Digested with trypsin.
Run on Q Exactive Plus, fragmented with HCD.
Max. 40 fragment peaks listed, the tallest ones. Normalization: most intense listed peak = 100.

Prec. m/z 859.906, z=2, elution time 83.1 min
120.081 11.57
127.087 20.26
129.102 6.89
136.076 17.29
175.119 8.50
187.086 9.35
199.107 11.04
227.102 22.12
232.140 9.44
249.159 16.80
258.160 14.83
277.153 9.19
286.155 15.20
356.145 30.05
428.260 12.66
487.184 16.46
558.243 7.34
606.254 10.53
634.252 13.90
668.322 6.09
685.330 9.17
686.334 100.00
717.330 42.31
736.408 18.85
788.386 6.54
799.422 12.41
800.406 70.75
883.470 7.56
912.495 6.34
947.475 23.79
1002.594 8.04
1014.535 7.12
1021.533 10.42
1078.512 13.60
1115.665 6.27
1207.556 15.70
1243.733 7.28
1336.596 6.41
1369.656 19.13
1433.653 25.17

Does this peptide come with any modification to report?
Yes. Mods: oxidation on M9.

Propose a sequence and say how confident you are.
- VWPEEMFPM(ox)QPVGR (99%)

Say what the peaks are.
120.081 immonium F
175.119 y1
199.107 int PE-CO
227.102 int PE
232.140 y2
258.160 a2
286.155 b2
356.145 int PEE
428.260 y4
487.184 int PEEM
634.252 int PEEMF
685.330 y12-CH4SO++
717.330 y12++
736.408 y7-CH4SO
800.406 y7
947.475 y8
1078.512 y9
1207.556 y10
1336.596 y11
1369.656 y12-CH4SO
1433.653 y12